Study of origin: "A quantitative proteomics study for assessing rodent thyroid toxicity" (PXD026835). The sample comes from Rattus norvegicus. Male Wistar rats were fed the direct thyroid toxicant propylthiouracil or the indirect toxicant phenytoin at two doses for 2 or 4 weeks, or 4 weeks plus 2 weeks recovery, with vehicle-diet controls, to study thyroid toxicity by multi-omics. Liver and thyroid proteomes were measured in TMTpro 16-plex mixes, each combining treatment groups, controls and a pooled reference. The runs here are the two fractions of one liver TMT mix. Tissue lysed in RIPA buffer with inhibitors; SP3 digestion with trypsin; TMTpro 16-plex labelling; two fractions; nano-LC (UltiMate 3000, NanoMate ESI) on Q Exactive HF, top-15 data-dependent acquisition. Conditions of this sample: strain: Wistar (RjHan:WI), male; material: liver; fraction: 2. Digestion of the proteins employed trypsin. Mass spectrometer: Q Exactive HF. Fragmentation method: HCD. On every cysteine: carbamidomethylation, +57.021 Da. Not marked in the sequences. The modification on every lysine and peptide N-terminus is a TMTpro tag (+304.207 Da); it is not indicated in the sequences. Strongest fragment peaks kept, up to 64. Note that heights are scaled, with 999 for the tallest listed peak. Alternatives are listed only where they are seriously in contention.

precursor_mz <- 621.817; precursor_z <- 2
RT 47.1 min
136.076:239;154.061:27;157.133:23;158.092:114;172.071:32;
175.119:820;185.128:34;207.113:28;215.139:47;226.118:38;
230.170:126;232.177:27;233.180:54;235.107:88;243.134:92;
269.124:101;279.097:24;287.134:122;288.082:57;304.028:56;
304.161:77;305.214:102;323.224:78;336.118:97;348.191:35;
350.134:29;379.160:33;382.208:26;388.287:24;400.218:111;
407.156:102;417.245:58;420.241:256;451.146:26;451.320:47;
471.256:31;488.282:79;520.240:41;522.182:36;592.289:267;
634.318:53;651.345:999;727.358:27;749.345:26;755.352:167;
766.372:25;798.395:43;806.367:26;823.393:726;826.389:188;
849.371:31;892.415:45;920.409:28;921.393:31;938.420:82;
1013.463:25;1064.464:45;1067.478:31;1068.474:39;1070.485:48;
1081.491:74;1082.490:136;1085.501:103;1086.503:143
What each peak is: 136.08 -> imm. Y; 157.13 -> internal-AL-CO; 158.09 -> y1-NH3; 175.12 -> y1; 185.13 -> internal-AL; 207.11 -> internal-YA-CO; 215.14 -> internal-LE-CO; 235.11 -> internal-YA; 243.13 -> internal-LE; 279.10 -> internal-DY; 287.13 -> y2-NH3; 304.16 -> y2; 305.21 -> intact tag; 336.12 -> internal-GDY; 348.19 -> internal-YAL; 350.13 -> internal-DYA; 400.22 -> y3-NH3; 407.16 -> internal-GDYA; 417.25 -> y3; 420.24 -> b1; 471.26 -> y4-NH3; 488.28 -> y4; 592.29 -> b3; 634.32 -> y5-NH3; 651.35 -> y5; 727.36 -> a4; 749.35 -> y6-NH3; 755.35 -> b4; 766.37 -> y6; 798.40 -> a5; 806.37 -> y7-NH3; 823.39 -> y7; 826.39 -> b5
Match: N[+0.9840]GDYALER
Conf.: confident, 99%
Could also be: n/a
PTMs: deamidation on N1; Cleavages seen: 7 of 7; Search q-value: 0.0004; Observed mass: 1241.619 Da